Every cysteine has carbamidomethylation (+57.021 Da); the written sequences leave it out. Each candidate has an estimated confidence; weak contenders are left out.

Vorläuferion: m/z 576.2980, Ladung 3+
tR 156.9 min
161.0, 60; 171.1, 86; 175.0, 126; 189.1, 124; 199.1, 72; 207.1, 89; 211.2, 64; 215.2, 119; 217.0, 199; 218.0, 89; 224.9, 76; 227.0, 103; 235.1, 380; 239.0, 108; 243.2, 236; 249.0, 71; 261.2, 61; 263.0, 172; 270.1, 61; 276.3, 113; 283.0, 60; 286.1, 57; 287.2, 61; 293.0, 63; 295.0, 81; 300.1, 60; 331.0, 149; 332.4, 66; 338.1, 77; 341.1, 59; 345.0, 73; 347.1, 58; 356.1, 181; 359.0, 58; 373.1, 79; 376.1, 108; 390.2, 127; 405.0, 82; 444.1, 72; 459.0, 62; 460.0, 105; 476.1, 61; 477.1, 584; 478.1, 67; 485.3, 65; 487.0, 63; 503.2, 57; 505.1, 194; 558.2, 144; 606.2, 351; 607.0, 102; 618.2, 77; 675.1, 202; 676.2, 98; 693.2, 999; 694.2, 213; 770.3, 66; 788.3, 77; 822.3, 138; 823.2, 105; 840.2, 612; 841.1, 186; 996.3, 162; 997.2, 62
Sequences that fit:
#1 N[Deamidated]FLELLGVFSESNTR | 0.95
PTMs: deamidation on N1
Bonds covered: 12 of 14
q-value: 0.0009
Stretches of unproven order: N1-F2, N13-T14
Peak labels: 175.0 -> y1+, 235.1 -> a2+, 239.0 -> y4++, 263.0 -> b2+, 347.1 -> y6++, 359.0 -> b3-NH3+, 373.1 -> y3-NH3+, 376.1 -> b3+, 390.2 -> y3+, 444.1 -> b8++, 477.1 -> y4+, 478.1 -> y4+ iso1, 505.1 -> b4+, 606.2 -> y5+, 607.0 -> y5+ iso1, 618.2 -> b5+, 675.1 -> y6-H2O+, 693.2 -> y6+, 694.2 -> y6+ iso1, 788.3 -> b7+, 822.3 -> y7-H2O+, 840.2 -> y7+, 841.1 -> y7+ iso1, 996.3 -> y9+, 997.2 -> y9+ iso1

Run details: Species listed for the study: Vibrio cholerae O1 biovar El Tor str. N16961 and Vibrio phage ICP1_2006_E. Sample details: strain: ICP1_2006_Dha_E deltaCRISPR deltacas2-3; material: purified ICP1 virions; genotype: PLE-negative host; treatment: infection with ICP1_2006_Dha_E deltaCRISPR deltacas2-3 at MOI 2.5. The digestion used trypsin. MS instrument: Orbitrap Fusion Lumos | fragmentation: HCD. Fragment masses are of low resolution, good to about 0.5 m/z.